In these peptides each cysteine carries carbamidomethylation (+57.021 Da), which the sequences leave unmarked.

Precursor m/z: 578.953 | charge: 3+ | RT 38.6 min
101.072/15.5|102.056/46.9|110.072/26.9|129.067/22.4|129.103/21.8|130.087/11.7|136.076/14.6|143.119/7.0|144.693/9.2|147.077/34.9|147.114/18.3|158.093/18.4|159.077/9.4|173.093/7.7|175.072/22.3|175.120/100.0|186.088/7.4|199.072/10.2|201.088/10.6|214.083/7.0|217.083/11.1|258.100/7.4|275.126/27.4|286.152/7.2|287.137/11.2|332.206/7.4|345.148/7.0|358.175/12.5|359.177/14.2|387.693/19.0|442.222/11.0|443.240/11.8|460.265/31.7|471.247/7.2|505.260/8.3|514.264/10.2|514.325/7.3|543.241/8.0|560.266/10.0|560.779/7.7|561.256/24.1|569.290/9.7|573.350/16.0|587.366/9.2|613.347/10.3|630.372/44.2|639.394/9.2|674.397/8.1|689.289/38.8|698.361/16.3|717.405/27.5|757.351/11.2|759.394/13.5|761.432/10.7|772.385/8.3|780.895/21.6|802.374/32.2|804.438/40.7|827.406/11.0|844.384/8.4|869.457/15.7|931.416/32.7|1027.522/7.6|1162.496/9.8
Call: SSGGREDLESSGLQR(+0.98)R, very likely, 90%; alternatively SSGGREDLESSGLQRR(+0.98), long shot, 5%
Modified residues: citrullination on R15
Chemical formula: C67H115N25O29
Theoretical neutral mass: 1733.8293 Da
Matched intensity: 57%
Species: Homo sapiens
What each peak is, assuming the first: 101.072 (Imm-Q) | 102.056 (Imm-E) | 147.077 (a2+) | 158.093 (y1-NH3+) | 175.072 (b2+) | 175.120 (y1+) | 199.072 (int. ES-H2O) | 214.083 (b3-H2O+) | 217.083 (int. ES) | 286.152 (int. RE) | 332.206 (y2+) | 345.148 (b7++) | 443.240 (y3-NH3+) | 460.265 (y3+) | 514.264 (int. REDL) | 573.350 (y4+) | 613.347 (y5-NH3+) | 630.372 (y5+) | 689.289 (b7+) | 717.405 (y6+) | 772.385 (y14-NH3++) | 780.895 (y14++) | 802.374 (b8+) | 804.438 (y7+) | 931.416 (b9+) | 1162.496 (b12+)

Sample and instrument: Sampled organism(s): Homo sapiens. Sample details: material: saliva; clinical group: healthy. For digestion, trypsin was used. These are HCD spectra.